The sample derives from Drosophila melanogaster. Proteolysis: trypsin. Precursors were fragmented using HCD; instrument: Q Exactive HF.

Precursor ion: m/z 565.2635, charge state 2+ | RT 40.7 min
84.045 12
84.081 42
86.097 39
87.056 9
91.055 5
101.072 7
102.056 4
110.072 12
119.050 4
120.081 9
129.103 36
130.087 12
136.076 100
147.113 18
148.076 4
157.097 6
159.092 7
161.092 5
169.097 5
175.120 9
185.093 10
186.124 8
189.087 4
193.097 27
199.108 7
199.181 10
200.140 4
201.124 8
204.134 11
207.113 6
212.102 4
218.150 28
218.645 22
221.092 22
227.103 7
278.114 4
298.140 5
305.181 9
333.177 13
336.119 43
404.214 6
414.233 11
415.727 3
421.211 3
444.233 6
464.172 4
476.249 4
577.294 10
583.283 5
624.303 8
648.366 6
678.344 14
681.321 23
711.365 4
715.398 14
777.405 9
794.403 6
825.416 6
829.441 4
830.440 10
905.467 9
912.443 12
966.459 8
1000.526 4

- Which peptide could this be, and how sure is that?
  YGDLGGYAN(deam)AK, probability 99%

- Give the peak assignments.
  84.081 = immonium K-NH3, 86.097 = immonium L/I, 129.103 = y1-H2O, 130.087 = y1-NH3, 136.076 = immonium Y, 147.113 = y1, 193.097 = a2, 200.140 = y2-H2O, 201.124 = y2-NH3, 218.150 = y2, 221.092 = b2, 278.114 = internal-GGY, 333.177 = y3, 336.119 = b3, 404.214 = y4, 624.303 = y6, 681.321 = y7, 794.403 = y8, 966.459 = y10

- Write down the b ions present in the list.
  b2 and b3.

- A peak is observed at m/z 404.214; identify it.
  It is y4 at m/z 404.214: the last 4 residues (ANAK), charge 1+.